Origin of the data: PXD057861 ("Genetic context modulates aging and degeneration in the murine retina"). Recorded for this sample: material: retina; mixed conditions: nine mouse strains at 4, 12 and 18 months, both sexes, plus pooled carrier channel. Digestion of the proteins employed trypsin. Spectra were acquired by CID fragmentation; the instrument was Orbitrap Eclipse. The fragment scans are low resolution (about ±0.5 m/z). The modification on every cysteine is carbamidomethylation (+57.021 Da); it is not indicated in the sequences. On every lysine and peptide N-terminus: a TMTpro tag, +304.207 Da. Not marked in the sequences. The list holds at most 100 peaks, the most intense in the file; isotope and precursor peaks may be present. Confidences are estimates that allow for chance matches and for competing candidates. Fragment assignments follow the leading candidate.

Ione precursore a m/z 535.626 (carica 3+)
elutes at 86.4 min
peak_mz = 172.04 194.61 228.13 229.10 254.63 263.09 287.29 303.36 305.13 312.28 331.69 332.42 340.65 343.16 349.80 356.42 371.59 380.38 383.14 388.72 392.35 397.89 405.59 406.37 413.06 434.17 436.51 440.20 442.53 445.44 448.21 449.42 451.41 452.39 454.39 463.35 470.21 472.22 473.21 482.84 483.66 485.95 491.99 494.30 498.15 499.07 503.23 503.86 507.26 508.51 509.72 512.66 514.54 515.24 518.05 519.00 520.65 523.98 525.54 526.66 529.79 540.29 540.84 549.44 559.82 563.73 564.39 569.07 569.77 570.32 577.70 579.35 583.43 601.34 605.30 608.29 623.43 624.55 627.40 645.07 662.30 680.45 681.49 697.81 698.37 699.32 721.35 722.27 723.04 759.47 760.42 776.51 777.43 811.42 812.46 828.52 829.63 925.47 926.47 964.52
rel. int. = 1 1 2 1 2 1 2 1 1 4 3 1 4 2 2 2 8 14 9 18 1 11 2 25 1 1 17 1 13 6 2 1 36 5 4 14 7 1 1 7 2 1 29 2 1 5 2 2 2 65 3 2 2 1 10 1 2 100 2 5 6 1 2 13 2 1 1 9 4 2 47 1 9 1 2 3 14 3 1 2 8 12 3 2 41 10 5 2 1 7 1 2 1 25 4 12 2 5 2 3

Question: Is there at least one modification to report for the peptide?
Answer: No.

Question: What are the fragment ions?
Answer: y1 (451.41) | y2 (508.51) | y3 (623.43) | y3++ (312.28) | y5++ (397.89) | b2 (583.43) | b3 (698.37) | b4 (811.42) | b4++ (406.37) | b5 (925.47) | b5++ (463.35) | b6++ (491.99) | b7++ (549.44) | b8++ (577.70) | b6-H2O (964.52) | b6-H2O++ (482.84) | b8-H2O++ (569.07) | y4 or b3-H2O (680.45) | y1 13C (452.39) | y3 13C (624.55) | b3 13C (699.32) | b4 13C (812.46) | b5 13C (926.47)

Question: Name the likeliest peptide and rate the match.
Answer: MFDLNGDGK (0.99)

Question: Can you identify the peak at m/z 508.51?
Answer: mz=508.51; ion=y2; description=the last 2 residues (GK), charge 1+

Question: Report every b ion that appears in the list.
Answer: b2, b3, b4, b5, b6, b7 and b8.